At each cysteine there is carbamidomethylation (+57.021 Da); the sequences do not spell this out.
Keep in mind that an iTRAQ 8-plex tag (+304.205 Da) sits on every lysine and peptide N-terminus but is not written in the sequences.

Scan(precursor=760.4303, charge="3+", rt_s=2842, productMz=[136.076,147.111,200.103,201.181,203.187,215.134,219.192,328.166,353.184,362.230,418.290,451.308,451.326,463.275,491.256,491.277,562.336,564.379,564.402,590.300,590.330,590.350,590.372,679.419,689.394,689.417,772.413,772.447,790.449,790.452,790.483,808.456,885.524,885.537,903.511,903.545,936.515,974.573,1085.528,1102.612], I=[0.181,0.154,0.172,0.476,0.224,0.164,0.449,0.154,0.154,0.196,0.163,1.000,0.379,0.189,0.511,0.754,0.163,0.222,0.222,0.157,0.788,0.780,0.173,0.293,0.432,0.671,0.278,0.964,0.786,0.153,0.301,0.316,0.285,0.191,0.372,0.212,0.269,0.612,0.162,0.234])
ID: GEVVTLAQQLQEDLK
Assignment confidence: high, 99%
Lower-ranked matches: none
Modifications: only the fixed ones | Calculated mass: 2278.2994 Da | Mass error: -13.3 ppm | Explained intensity: 44% | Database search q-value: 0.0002 | Measured neutral mass: 2278.269 Da
Peak annotations:
ion	m/z
y_1	451.326
y_2	564.402
y_3	679.419
y_4	808.456
y_5	936.515
b_1	362.230
b_2	491.277
b_3	590.350
b_4	689.417
b_5	790.452
b_6	903.545
b_7	974.573
b_5-H2O	772.447
b_6-H2O	885.537
a_2	463.275
int AQ	200.103

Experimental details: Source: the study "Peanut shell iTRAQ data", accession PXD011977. Sample: Arachis hypogaea. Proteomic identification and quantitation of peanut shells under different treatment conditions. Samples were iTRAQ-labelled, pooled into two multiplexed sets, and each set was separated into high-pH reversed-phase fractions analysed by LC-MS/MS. Conditions of this sample: run type: fraction series; material: shell; extract: high-pH reversed-phase peptide fraction; itraq channels: mixed treatment conditions. The digestion used trypsin. These spectra were measured on TripleTOF 5600.